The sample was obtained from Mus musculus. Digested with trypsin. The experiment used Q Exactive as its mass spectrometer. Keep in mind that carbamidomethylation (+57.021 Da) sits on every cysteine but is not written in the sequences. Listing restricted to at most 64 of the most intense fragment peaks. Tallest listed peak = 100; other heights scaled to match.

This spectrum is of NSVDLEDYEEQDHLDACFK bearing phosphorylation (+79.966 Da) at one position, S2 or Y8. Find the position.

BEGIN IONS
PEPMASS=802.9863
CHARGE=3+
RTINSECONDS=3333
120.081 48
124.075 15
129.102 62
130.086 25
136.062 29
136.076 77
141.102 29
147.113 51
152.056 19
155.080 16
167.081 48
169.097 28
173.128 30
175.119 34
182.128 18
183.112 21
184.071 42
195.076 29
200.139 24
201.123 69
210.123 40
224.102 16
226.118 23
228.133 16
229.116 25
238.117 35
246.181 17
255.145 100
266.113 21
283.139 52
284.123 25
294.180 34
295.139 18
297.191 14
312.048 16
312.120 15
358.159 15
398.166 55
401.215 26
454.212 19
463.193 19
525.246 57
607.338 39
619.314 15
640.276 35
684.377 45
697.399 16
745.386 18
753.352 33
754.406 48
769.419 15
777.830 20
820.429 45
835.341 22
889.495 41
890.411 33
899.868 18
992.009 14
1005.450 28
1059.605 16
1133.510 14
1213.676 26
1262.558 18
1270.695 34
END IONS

S2 is the modified position, so the peptide reads NS(+79.97)VDLEDYEEQDHLDACFK. S2 accounts for y12^2 at 777.830, y13^2 at 835.341 and y14^2 at 899.868, which Y8 cannot do.

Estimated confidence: high
Fragment matches: y1 (147.113), y2 (294.180), y3 (454.212), y4 (525.246), y5 (640.276), y6 (753.352), y7 (890.411), y8 (1005.450), y9 (1133.510), y10 (1262.558), y12^2 (777.830), y13^2 (835.341), y14^2 (899.868), y1-H2O (129.102), y1-NH3 (130.086), b2-H3PO4 (184.071), b3-H3PO4 (283.139), b4-H3PO4 (398.166), internal-DLE (358.159), immonium F (120.081), immonium Y (136.076)